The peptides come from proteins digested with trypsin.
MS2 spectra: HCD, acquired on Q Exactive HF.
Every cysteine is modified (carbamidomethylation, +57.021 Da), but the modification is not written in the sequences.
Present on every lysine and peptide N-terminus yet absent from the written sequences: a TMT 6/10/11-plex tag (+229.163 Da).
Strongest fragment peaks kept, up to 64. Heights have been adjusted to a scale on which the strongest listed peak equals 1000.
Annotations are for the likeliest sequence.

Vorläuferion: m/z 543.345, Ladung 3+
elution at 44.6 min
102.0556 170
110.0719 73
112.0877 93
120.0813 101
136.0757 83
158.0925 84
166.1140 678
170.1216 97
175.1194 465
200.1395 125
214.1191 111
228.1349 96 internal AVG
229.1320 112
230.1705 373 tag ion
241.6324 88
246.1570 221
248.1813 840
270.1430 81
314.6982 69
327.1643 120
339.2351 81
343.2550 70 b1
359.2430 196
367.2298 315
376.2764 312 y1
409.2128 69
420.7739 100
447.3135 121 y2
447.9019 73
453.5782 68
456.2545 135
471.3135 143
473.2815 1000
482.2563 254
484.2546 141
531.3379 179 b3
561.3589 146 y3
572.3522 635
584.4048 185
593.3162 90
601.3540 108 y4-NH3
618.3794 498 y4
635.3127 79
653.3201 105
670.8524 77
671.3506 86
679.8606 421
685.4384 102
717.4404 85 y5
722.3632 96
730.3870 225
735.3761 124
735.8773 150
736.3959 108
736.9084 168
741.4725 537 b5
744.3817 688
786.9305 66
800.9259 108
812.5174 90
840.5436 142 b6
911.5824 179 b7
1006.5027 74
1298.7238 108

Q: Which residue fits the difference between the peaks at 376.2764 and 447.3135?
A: Taking the difference yields 71.0371, in agreement with alanine (A), residue mass 71.0371.

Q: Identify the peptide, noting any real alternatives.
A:
- LSTPLVAVGNAK (0.99)